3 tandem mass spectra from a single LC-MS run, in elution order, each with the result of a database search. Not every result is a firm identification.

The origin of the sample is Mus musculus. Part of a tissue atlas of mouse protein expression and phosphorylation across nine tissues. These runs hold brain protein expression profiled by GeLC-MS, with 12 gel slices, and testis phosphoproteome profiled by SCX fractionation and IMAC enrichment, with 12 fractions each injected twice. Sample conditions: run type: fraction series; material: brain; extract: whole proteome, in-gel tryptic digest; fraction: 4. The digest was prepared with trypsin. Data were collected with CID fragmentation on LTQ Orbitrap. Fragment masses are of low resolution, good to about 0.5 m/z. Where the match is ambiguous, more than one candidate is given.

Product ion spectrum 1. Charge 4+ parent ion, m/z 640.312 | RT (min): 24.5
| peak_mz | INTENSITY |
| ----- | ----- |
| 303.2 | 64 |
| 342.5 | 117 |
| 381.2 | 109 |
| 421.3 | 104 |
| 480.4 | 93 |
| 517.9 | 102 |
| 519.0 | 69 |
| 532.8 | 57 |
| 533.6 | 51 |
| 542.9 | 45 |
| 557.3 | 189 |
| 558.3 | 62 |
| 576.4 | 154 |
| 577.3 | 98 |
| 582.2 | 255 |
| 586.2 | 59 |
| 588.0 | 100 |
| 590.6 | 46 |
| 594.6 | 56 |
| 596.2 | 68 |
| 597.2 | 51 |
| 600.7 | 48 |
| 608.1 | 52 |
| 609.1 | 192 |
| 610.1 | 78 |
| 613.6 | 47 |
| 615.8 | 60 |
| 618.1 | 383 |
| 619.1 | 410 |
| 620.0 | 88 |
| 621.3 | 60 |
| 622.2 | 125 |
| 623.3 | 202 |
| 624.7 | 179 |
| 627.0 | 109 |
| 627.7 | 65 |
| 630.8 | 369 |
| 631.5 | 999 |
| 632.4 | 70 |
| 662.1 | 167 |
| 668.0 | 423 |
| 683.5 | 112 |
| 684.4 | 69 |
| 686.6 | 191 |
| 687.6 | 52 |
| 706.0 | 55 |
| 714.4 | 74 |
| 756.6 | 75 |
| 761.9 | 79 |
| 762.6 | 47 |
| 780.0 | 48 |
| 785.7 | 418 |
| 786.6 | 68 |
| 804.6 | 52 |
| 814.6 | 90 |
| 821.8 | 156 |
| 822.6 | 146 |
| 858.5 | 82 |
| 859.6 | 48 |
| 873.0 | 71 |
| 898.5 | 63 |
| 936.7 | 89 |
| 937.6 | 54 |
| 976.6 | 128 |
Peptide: NEGHEEKPLPPAQSQTQEGGPAAGK picked at isotope +1 - 70%
Identified fragments: {"668.0": "b18+++", "785.7": "b23+++", "582.2": "b16+++", "557.3": "y7", "821.8": "b15++", "517.9": "b9++", "814.6": "y9", "936.7": "b17++", "858.5": "y18-H2O++", "558.3": "y7 isotope"}

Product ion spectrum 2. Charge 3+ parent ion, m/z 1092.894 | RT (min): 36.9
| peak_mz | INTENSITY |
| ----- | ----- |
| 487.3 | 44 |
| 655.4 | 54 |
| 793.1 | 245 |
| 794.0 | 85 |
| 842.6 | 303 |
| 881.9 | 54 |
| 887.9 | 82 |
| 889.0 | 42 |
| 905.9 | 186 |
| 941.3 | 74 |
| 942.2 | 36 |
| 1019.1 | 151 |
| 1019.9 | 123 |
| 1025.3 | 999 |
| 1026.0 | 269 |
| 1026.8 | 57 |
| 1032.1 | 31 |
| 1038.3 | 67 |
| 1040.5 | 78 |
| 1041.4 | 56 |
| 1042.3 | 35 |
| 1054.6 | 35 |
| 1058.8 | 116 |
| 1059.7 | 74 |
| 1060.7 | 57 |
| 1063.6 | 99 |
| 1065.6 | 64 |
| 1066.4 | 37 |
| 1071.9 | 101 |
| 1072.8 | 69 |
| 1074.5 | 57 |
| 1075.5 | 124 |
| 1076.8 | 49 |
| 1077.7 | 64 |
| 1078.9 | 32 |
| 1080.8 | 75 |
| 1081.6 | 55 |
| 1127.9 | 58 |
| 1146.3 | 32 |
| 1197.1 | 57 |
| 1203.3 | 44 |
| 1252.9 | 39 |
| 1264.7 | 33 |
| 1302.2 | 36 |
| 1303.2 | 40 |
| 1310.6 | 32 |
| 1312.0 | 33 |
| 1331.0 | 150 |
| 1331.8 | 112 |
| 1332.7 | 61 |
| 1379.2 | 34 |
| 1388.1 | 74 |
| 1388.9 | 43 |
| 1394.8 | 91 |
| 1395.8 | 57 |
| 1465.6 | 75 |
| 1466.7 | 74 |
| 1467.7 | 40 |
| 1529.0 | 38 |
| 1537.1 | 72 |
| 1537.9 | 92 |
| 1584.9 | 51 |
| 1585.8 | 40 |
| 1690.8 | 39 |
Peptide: TTPAEN(deam)GVNHTASLAPKPPSQAPHSQPAPGSVK picked at isotope +2 - 80%; alternatively TTPAENGVN(deam)HTASLAPKPPSQAPHSQPAPGSVK picked at isotope +2 - 5%
Identified fragments, taking the likeliest candidate: {"1025.3": "y31+++", "793.1": "y16++", "905.9": "y18++", "1331.0": "y27++", "1058.8": "y32+++", "1394.8": "b28++ or b14", "887.9": "y27+++", "1465.6": "b15", "941.3": "y19++", "1466.7": "b15 isotope", "655.4": "y7", "1584.9": "y16", "1076.8": "y22++", "1203.3": "b24++", "487.3": "y5", "1585.8": "y16 isotope", "1252.9": "y25++", "1690.8": "b17", "1310.6": "b26++"}

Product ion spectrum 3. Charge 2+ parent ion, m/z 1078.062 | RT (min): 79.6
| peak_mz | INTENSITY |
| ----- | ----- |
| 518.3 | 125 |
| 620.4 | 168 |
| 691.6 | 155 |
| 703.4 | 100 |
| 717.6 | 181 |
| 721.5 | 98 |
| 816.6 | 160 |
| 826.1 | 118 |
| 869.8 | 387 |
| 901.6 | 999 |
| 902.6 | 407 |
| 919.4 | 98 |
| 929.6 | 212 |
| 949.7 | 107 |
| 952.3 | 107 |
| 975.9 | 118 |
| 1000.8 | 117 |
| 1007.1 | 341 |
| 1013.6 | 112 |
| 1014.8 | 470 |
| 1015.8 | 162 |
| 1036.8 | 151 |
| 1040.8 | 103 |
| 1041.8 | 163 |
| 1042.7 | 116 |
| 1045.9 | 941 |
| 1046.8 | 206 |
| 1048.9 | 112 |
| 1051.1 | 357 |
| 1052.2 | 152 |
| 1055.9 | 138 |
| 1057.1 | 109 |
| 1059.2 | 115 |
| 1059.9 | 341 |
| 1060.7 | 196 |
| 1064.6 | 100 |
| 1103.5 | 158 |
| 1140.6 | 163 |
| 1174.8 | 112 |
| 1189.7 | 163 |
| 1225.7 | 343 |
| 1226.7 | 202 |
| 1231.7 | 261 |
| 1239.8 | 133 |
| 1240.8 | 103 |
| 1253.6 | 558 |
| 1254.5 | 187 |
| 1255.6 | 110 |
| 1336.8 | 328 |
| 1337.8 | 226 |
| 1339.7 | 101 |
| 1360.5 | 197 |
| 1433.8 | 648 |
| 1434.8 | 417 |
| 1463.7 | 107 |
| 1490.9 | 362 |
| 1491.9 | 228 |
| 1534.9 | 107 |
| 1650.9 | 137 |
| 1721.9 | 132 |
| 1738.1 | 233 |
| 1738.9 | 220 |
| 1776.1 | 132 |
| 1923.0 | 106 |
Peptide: M(ox)GLVSC(cam)GPPPQLPLAQIFGR picked at isotope +1 - 90%
Identified fragments: {"901.6": "y8", "1433.8": "y13", "1253.6": "b12", "1014.8": "y9", "1434.8": "y13 isotope", "902.6": "y8 isotope", "869.8": "y16++", "1490.9": "y14", "1336.8": "y12", "1738.1": "y16", "1491.9": "y14 isotope", "1337.8": "y12 isotope", "1738.9": "y16 isotope", "1254.5": "b12 isotope", "717.6": "y13++", "620.4": "y5", "1140.6": "b11", "1015.8": "y9 isotope", "691.6": "y6", "1650.9": "y15", "1239.8": "y11", "1776.1": "b17", "975.9": "y18++", "826.1": "y15++", "1534.9": "b15", "1463.7": "b14", "1923.0": "b18", "1240.8": "y11 isotope", "703.4": "b7-H2O", "721.5": "b7", "919.4": "y17++"}